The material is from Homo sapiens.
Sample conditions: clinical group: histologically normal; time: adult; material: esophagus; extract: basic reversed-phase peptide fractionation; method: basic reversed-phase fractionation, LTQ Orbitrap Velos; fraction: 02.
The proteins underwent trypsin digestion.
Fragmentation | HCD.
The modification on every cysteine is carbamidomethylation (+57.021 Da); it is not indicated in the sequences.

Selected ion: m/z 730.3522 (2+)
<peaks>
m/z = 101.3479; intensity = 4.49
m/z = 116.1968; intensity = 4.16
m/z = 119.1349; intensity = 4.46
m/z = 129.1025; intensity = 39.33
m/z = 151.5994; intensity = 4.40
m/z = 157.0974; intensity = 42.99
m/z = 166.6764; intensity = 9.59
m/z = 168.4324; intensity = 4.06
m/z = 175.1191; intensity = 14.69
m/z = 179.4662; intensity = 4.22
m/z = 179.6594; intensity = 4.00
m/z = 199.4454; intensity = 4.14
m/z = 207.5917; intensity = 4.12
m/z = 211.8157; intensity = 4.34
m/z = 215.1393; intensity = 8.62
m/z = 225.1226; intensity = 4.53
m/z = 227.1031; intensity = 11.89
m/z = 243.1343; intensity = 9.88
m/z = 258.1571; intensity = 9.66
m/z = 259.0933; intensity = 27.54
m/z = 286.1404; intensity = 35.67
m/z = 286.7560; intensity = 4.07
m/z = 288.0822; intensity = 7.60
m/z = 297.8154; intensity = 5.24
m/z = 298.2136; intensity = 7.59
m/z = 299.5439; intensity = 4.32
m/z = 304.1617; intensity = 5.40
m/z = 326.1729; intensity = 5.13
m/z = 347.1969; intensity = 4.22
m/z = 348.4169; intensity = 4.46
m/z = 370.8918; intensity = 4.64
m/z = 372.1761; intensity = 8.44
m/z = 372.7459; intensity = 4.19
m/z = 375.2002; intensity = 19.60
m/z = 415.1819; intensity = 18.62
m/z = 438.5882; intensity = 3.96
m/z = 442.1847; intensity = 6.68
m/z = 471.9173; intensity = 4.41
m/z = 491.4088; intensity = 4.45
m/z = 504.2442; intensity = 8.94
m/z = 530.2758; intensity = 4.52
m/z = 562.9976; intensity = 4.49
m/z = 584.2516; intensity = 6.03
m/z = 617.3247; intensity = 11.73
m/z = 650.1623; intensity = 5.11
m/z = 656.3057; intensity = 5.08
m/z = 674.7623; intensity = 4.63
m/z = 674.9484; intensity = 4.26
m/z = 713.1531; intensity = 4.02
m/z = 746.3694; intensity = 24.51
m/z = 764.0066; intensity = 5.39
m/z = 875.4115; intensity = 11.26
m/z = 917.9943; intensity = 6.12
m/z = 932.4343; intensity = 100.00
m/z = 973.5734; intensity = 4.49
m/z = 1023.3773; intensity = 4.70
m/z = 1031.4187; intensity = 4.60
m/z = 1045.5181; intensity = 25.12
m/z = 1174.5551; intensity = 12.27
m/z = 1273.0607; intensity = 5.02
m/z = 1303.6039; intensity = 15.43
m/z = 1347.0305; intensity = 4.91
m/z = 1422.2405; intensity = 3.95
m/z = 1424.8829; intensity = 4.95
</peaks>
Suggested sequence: (carb)-IEELGEEIEAER 99%
Mods: carbamylation on the N-terminus
Monoisotopic mass: 1458.6838 Da
Mass error: +4.1 ppm
Bond coverage: 11 of 11
Source protein: Myosin-8 (MYH8, P13535)
Location: 1118-1129
Precursor neutral mass: 1458.690 Da
Residues the ladder does not order: none
Peak identities:
175.1191  y(1) +R
304.1617  y(2) +E
375.2002  y(3) +A
504.2442  y(4) +E
617.3247  y(5) +I
746.3694  y(6) +E
875.4115  y(7) +E
932.4343  y(8) +G
1045.5181  y(9) +L
1174.5551  y(10) +E
1303.6039  y(11) +E
157.0974  b(1) +(carb)-I
286.1404  b(2) +E
415.1819  b(3) +E
129.1025  a(1)
215.1393  int EL-CO
225.1226  int EL-H2O
243.1343  int EL
259.0933  int EE
372.1761  int EEL